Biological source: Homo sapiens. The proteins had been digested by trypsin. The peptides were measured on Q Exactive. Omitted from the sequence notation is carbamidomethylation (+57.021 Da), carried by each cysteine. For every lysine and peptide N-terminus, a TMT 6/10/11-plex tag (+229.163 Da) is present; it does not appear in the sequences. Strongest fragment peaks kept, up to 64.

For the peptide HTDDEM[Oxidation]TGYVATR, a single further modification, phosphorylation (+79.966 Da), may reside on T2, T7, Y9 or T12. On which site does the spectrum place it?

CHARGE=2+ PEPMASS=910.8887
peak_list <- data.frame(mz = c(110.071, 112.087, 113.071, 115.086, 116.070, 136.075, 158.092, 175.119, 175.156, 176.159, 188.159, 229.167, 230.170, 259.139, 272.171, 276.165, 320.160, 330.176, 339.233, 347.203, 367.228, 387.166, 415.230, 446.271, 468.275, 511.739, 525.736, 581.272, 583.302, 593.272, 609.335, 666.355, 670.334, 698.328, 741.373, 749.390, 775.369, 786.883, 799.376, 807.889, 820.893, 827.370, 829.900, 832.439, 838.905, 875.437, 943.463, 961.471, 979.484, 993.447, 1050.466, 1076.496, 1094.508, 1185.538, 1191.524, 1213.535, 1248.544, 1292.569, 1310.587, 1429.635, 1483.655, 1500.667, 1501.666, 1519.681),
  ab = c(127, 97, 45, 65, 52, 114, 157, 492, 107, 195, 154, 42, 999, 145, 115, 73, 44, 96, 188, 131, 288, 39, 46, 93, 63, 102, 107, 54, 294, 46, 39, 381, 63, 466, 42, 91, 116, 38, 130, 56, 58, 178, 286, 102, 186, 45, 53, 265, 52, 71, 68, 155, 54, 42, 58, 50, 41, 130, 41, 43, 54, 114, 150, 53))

The site of modification is T7; the peptide is HTDDEM[Oxidation]T[Phospho]GYVATR. The assignment to T7 agrees with y5 at 609.335 and y6 at 666.355, while the assignment to Y9 does not. On the basis of b3 at 583.302, b4 at 698.328 and b5 at 827.370, the site that fits is T7, not T2. Ion(s) y3 at 347.203, y4 at 446.271 and y6 at 666.355: match for T7, no match for T12.

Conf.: 0.99
Interpreted peaks:
* 175.119 = y1
* 276.165 = y2
* 347.203 = y3
* 446.271 = y4
* 609.335 = y5
* 666.355 = y6
* 367.228 = b1
* 468.275 = b2
* 583.302 = b3
* 698.328 = b4
* 827.370 = b5
* 158.092 = y1-NH3
* 259.139 = y2-NH3
* 330.176 = y3-NH3
* 749.390 = y7-H3PO4
* 339.233 = a1
* 670.334 = a4
* 799.376 = a5
* 320.160 = internal-GYV
* 110.071 = immonium H
* 112.087 = immonium R-NH3
* 136.075 = immonium Y
* 230.170 = whole tag